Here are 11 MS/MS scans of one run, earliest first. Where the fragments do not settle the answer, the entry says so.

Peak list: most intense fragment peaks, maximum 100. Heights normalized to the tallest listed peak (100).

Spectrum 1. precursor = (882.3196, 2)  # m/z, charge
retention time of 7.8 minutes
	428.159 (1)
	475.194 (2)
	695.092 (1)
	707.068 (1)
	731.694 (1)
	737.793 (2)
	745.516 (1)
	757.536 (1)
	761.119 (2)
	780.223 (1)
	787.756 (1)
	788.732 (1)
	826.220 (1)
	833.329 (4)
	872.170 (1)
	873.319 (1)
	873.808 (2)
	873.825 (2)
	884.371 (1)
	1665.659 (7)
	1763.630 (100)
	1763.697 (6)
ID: C[+57.0215]EGKEEEEETDGS[+79.9663]GK
Certainty: 0.50
Next best: C[+57.0215]EGKEEEEET[+79.9663]DGSGK [0.05]
Peaks accounted for for the leading candidate:
mz,ion
428.159,y4
475.194,b4
737.793,y13++
833.329,p-H3PO4++
873.319,p-H2O++
873.808,p-NH3++
1763.630,p

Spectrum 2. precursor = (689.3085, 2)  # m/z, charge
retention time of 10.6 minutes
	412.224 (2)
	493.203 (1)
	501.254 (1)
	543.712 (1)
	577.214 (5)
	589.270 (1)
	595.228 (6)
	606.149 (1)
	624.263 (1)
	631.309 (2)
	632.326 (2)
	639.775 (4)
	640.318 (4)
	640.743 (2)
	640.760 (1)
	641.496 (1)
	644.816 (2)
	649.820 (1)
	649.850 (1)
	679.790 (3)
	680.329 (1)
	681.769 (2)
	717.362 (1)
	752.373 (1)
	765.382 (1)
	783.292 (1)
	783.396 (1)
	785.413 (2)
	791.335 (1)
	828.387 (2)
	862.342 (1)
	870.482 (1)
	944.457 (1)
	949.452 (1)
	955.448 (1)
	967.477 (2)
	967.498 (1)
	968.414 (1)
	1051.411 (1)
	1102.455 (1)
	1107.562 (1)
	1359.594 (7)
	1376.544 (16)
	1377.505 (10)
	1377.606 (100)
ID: RSS[+79.9663]PSPPPSEEK
Certainty: 0.70
Next best: RS[+79.9663]SPSPPPSEEK [0.15]
Peaks accounted for for the leading candidate:
mz,ion
577.214,b5-H2O
595.228,b5
640.318,p-H3PO4++
765.382,y7-H2O
783.396,y7
949.452,y9-H2O
967.477,y9
1102.455,b10
1377.606,p

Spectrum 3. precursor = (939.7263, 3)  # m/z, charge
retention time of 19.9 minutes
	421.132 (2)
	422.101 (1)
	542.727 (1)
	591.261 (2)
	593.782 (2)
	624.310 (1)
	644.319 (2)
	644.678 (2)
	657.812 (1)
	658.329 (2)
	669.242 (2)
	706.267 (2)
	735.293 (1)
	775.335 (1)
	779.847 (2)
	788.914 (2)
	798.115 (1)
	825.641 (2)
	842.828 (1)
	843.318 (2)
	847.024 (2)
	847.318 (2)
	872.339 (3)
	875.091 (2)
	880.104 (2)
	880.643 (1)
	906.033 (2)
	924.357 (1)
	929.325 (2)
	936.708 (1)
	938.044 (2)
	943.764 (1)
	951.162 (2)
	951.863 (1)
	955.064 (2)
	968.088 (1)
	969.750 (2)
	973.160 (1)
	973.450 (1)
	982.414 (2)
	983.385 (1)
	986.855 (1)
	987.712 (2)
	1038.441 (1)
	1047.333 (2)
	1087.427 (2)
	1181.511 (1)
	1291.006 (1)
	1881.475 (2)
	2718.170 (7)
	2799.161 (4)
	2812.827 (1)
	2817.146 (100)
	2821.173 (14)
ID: RKSEDGT[+79.9663]PAEDGT[+79.9663]PAATGGSQPPSMGR
Certainty: 0.30
Next best: RKS[+79.9663]EDGTPAEDGT[+79.9663]PAATGGSQPPSMGR [0.20]
Peaks accounted for for the leading candidate:
mz,ion
644.319,y6
872.339,b16++
973.450,y10
982.414,y20++
1038.441,b21-H3PO4++
1087.427,b21++
2817.146,p

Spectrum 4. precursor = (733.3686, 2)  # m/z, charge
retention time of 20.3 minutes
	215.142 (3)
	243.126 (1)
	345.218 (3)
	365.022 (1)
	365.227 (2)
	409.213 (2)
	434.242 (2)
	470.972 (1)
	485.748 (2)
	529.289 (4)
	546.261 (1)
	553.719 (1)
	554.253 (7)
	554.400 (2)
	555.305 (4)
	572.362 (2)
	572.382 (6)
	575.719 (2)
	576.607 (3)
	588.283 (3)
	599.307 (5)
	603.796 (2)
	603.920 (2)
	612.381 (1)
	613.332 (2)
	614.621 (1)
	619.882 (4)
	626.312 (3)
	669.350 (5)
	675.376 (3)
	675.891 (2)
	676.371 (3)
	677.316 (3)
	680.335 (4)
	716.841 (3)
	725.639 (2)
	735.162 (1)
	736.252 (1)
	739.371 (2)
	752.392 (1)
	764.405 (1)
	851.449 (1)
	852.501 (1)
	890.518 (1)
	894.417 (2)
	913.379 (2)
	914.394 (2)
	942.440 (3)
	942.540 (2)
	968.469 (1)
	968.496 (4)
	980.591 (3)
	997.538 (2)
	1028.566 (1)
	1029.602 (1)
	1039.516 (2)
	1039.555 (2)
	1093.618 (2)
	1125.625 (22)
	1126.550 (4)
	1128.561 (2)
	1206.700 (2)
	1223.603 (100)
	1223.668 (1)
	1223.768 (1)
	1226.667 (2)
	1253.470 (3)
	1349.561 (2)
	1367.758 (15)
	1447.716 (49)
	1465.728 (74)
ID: EIPSATQS[+79.9663]PISKK
Certainty: 0.98
Monoisotopic mass: 1464.7225 Da; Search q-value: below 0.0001
Peaks accounted for:
mz,ion
215.142,a2
345.218,y3-NH3
409.213,b4-H2O
572.382,y5
599.307,b6
603.796,y11-NH3++
739.371,y6
968.469,y8
1028.566,y10-H3PO4
1039.516,y9
1125.625,y11-H3PO4
1126.550,y10
1223.603,y11
1465.728,p

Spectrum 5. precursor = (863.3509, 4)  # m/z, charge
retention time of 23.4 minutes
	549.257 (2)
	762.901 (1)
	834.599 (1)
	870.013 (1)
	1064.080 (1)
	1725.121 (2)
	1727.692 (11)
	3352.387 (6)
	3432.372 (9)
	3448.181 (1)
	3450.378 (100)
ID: EGEAAGGDHETESTSDKETDIDDRY[+79.9663]GDLDSR
Certainty: 0.10
Next best: EGEAAGGDHETESTSDKETDIDDRYGDLDS[+79.9663]R [0.10]; EGEAAGGDHETESTS[+79.9663]DKETDIDDRYGDLDSR [0.10]; EGEAAGGDHETES[+79.9663]TSDKETDIDDRYGDLDSR [0.10]
Peaks accounted for for the leading candidate:
mz,ion
3450.378,p

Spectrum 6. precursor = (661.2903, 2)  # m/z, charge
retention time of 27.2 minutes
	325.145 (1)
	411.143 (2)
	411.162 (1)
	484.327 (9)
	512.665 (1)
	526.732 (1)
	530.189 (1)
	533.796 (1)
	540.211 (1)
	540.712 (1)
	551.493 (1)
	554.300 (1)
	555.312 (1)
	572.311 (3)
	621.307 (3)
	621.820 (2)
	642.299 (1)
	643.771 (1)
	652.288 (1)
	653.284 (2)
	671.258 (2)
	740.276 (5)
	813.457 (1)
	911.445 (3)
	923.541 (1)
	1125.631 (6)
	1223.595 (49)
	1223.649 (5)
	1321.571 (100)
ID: SRS[+79.9663]PYS[+79.9663]PVLR
Certainty: 0.55
Next best: S[+79.9663]RSPYS[+79.9663]PVLR [0.30]
Peaks accounted for for the leading candidate:
mz,ion
411.143,b3
484.327,y4
652.288,p-H2O++
671.258,b5
740.276,b6-H3PO4
813.457,y7-H3PO4
911.445,y7
1321.571,p

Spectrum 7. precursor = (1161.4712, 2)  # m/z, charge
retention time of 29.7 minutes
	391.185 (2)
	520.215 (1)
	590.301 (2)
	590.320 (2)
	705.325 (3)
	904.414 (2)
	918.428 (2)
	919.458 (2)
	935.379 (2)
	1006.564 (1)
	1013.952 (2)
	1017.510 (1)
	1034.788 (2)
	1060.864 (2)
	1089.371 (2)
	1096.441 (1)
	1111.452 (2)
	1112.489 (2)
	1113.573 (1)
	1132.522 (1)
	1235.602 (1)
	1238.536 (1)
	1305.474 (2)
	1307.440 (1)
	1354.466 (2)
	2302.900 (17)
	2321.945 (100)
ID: NVVNYDNVVDTGS[+79.9663]ETDEEDK
Certainty: 0.50
Next best: NVVNYDNVVDTGSET[+79.9663]DEEDK [0.35]
Peaks accounted for for the leading candidate:
mz,ion
391.185,y3
520.215,y4
590.301,b5
705.325,b6
918.428,b8
1017.510,b9
1089.371,y9
1112.489,p-H3PO4++
1132.522,b10
2321.945,p

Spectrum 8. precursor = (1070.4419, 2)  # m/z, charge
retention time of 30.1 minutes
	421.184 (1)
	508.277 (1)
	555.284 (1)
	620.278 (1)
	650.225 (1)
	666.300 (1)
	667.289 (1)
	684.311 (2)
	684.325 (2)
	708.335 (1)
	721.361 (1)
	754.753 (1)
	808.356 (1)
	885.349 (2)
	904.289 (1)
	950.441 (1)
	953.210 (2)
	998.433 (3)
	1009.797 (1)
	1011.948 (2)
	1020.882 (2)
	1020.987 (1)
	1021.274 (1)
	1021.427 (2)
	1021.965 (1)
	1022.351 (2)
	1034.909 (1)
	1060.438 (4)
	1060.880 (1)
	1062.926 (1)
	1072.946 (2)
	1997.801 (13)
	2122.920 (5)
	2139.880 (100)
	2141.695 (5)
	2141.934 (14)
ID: AAPWGSNPS[+79.9663]PSAESTQAMDR
Certainty: 0.55
Next best: AAPWGSNPSPS[+79.9663]AESTQAMDR [0.25]; AAPWGS[+79.9663]NPSPSAESTQAMDR [0.05]
Peaks accounted for for the leading candidate:
mz,ion
421.184,y3
620.278,y5
666.300,b7-H2O
667.289,b7-NH3
684.311,b7
808.356,y7
1034.909,y19++
1997.801,y18
2139.880,p

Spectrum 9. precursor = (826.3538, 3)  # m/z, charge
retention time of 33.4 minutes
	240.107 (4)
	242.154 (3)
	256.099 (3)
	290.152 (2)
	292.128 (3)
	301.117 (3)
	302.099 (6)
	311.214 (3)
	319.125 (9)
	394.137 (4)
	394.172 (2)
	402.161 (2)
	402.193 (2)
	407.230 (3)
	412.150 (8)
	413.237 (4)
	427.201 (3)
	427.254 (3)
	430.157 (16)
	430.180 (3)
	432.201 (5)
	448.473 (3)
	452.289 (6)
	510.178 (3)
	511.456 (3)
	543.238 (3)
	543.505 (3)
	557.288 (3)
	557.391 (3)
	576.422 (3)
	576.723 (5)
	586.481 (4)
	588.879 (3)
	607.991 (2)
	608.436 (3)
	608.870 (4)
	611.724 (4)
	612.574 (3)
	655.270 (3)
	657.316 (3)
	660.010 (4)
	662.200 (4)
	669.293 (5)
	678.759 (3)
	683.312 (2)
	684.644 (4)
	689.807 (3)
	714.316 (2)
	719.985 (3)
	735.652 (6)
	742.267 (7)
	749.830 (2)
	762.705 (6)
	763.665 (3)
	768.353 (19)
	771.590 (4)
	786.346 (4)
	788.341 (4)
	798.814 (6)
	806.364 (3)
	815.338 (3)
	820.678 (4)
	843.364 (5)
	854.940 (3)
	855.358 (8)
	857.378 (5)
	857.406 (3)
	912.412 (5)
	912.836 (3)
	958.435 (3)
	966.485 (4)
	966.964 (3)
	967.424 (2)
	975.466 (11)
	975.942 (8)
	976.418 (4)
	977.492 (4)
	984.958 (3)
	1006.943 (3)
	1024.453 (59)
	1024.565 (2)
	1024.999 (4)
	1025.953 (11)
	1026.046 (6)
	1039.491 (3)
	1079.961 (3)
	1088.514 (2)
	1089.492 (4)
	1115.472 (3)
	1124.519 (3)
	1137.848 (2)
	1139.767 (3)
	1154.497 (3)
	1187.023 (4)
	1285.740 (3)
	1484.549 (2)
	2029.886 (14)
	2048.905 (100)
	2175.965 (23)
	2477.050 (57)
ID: DGEQPQILLEDSS[+79.9663]AGEDSVHDR
Certainty: 0.70
Next best: DGEQPQILLEDSSAGEDS[+79.9663]VHDR [0.15]; DGEQPQILLEDS[+79.9663]SAGEDSVHDR [0.05]
Peaks accounted for for the leading candidate:
mz,ion
302.099,b3
402.161,a4
412.150,b4-H2O
427.201,y3
430.157,b4
452.289,internal-PQIL
510.178,b5-NH3
576.723,y10++
611.724,y11-NH3++
655.270,b6
742.267,y13++
749.830,y14-H3PO4++
768.353,b7
798.814,y14++
806.364,y15-H3PO4++
820.678,p-NH3+++
855.358,y15++
857.378,y7
967.424,y9-H2O
975.466,y18-H3PO4++
975.942,y17++
977.492,b9-NH3
1024.453,y18++
1039.491,y19-H3PO4++
1079.961,y19-NH3++
2029.886,y18-H2O
2175.965,y19
2477.050,p

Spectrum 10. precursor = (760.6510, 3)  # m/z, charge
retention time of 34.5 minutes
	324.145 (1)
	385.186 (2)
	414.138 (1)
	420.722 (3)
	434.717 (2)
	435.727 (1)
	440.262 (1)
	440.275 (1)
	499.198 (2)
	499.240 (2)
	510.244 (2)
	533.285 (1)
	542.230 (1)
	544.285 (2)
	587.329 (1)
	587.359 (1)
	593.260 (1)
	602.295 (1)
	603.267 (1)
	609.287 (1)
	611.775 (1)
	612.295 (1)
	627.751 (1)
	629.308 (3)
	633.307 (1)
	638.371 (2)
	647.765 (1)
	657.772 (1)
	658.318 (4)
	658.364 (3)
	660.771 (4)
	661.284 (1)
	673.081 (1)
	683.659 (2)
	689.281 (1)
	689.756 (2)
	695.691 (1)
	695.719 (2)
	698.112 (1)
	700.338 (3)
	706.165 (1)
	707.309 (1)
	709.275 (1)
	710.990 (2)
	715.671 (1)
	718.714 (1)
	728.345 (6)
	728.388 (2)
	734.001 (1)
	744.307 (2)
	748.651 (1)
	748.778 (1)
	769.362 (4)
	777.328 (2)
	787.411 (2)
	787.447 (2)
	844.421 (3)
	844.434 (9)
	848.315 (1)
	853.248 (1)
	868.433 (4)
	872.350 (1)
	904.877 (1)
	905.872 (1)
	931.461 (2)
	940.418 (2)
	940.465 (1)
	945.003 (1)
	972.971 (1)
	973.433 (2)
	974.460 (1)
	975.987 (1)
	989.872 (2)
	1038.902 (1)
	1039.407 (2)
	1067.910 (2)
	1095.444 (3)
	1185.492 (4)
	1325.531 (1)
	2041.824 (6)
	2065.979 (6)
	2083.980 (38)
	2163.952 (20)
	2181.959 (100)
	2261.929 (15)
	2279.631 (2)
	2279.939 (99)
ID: HTFSGVAS[+79.9663]VES[+79.9663]SSGEAFHVGK
Certainty: 0.50
Next best: HTFSGVAS[+79.9663]VESS[+79.9663]SGEAFHVGK [0.35]
Peaks accounted for for the leading candidate:
mz,ion
385.186,b8-H3PO4++
434.717,b9-H3PO4++
440.262,y4
499.240,b10-H3PO4++
587.329,y5
593.260,y11++
629.308,b6
657.772,y12++
658.318,y13-H3PO4++
658.364,y6
700.338,b7
707.309,y13++
769.362,b8-H3PO4
777.328,y15-H3PO4++
787.411,y7
844.434,y8
868.433,b9-H3PO4
931.461,y9
1038.902,b19++
1039.407,b19++ M+1
1095.444,b10
1185.492,y11
2041.824,y19
2279.939,p

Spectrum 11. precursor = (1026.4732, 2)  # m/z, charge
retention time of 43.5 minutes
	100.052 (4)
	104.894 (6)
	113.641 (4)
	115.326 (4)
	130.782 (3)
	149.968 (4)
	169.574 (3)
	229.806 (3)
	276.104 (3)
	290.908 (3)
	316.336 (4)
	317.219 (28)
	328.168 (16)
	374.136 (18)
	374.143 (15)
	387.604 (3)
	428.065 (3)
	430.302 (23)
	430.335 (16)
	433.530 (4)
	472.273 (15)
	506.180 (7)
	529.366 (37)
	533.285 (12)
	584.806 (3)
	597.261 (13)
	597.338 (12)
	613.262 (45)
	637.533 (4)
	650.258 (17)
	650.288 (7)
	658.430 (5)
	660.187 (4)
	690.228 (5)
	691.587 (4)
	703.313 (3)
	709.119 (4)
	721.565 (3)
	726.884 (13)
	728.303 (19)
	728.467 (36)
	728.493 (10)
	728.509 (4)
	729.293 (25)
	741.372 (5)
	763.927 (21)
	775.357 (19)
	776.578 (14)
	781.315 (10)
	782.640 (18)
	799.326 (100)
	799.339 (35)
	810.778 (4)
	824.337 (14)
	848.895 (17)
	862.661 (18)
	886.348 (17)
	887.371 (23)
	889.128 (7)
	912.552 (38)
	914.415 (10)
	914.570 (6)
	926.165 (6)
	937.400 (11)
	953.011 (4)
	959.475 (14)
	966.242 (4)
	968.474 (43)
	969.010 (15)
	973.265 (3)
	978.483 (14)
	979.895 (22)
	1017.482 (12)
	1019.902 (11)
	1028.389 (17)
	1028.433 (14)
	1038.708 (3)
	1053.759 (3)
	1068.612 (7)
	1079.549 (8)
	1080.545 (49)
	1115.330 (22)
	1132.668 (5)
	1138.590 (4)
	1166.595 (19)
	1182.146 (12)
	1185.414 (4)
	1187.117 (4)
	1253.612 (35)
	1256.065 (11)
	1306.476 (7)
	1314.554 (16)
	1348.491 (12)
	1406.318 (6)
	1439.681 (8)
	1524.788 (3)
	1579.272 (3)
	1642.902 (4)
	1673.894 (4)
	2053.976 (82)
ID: [-17.0265]-QLMEQDASSS[+79.9663]PSAQVIGLK
Certainty: 0.95
Monoisotopic mass: 2050.9282 Da; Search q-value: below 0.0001
Peaks accounted for:
mz,ion
317.219,y3
328.168,a3
430.302,y4
529.366,y5
613.262,b5
728.467,y7
775.357,y15-H2O++
781.315,b7-H2O
799.326,b7
848.895,y16++
912.552,y9
914.415,y17++
1068.612,y11-H3PO4
1079.549,y10
1166.595,y11
1253.612,y12
1306.476,b12-H2O
1439.681,y14

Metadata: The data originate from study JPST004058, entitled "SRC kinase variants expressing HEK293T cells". Material from Homo sapiens was analysed. Conditions of this sample: strain: HEK293T; material: cell lysate; extract: TiO2 phosphopeptide enrichment; genotype: GFP only (control). Proteolysis: trypsin.